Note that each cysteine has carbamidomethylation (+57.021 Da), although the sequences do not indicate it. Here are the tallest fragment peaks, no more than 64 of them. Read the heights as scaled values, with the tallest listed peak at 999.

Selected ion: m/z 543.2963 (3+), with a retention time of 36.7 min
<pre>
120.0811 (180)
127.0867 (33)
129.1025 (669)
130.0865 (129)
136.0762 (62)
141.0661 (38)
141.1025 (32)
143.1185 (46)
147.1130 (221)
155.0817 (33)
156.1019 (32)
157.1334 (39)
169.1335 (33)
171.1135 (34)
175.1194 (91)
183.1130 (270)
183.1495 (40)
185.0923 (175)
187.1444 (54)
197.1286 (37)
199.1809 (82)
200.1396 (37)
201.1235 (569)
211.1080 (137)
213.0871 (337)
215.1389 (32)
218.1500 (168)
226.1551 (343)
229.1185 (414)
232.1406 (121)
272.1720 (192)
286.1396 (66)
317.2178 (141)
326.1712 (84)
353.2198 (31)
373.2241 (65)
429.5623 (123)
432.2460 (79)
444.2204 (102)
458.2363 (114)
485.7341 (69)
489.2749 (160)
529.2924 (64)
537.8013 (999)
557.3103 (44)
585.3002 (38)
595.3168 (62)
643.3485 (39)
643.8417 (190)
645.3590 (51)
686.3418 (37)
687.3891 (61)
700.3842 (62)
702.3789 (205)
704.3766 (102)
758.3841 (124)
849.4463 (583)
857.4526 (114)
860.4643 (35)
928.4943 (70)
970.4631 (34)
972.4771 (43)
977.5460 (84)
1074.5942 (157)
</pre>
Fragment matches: 147.11 (y1 +K) | 218.15 (y2 +A) | 317.22 (y3 +V) | 432.25 (y4 +D) | 645.36 (y6 +NV) | 702.38 (y7 +G) | 849.45 (y8 +F) | 977.55 (y9 +K) | 489.27 (y9^2) | 1074.59 (y10 +P) | 537.80 (y10^2) | 595.32 (y11^2 +D) | 643.84 (y12^2 +P) | 429.56 (y12^3) | 700.38 (y13^2 +L) | 229.12 (b2 +EV) | 129.10 (y1-H2O) | 130.09 (y1-NH3) | 200.14 (y2-H2O) | 529.29 (y10-NH3^2) | 211.11 (b2-H2O) | 201.12 (a2) | 143.12 (VA-CO internal) | 171.11 (VA internal) | 185.09 (PD-CO internal) | 213.09 (PD internal) | 226.16 (PK internal) | 286.14 (DVA internal) | 326.17 (LPD internal) | 373.22 (PKF internal) | 585.30 (PDPKF internal) | 120.08 (Imm-F)
Proposed peptides:
1) EVLPDPKFGNVDVAK - 0.99
Chemical formula: C74H118N18O23; Matched intensity: 75%; Cleavages seen: 12 of 14; From protein: Small ribosomal subunit protein uS7 (rpsG, A0AA88Z6Y0); Location: 11-25; Precursor neutral mass: 1626.867 Da

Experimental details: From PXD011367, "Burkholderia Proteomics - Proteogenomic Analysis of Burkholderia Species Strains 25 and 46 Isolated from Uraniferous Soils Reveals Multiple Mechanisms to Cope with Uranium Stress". Material from Burkholderia sp. H5.7(2011) was analysed. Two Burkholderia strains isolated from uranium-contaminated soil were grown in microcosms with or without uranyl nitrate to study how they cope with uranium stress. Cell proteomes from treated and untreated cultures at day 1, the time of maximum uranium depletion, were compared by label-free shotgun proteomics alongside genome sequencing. Conditions of this sample: strain: SRS-46; genome: SAMN08567954; material: cells; treatment: untreated (no uranium); dose: 0 µM uranium; time: 1 day; medium: 4 M medium with 0.04% yeast extract. Digestion protease: trypsin. Mass spectrometer: Q Exactive.